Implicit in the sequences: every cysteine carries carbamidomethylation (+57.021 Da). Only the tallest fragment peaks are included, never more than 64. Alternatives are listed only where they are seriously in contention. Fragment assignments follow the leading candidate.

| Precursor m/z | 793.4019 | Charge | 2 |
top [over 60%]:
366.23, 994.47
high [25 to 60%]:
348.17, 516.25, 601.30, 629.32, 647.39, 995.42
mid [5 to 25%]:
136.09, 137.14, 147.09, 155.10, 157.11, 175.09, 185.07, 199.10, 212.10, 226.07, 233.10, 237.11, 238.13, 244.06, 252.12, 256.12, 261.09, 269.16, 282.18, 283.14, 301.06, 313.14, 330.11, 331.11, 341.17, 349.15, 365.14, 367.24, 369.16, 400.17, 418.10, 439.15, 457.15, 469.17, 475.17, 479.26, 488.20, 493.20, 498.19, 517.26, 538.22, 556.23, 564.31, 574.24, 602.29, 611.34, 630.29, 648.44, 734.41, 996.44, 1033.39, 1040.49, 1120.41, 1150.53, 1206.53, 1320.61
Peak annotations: y1 +K[+8.0142] at 155.10; y2 +N at 269.16; y3 +P at 366.23; y4 +I at 479.26; y6 +PA at 647.39; y7 +S at 734.41; y9 +PY at 994.47; y11 +GV at 1150.53; b2 +SS at 175.09; b6 at 493.20; y1-18 at 137.14; y2-17 at 252.12; y3-18 at 348.17; y6-18 at 629.32; y10-18^2 at 538.22; b2-18 at 157.11; b3-18 at 244.06; b4-18 at 331.11; b5-18 at 418.10; b6-18 at 475.17; b7-18 at 574.24; a2 at 147.09; a7 at 564.31; immonium Y at 136.09; y3 M+1 at 367.24; y6-18 M+1 at 630.29; y6 M+1 at 648.44; y9 M+1 at 995.42
Proposed peptides:
- SSSSSGVPYSPAIPNK[+8.0142] (very strong)
Mods: a heavy SILAC label on K16
Error: +1.1 ppm
Matched intensity: 60%
Protein: Exocyst complex component 7 (EXOC7, Q9UPT5)
Precursor neutral mass: 1584.789 Da

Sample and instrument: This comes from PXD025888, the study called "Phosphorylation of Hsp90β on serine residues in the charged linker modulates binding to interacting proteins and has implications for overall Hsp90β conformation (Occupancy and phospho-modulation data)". Organism of origin: Homo sapiens. Spectra were acquired on Orbitrap Fusion. Fragments were measured at unit resolution, so match them within 0.5 m/z.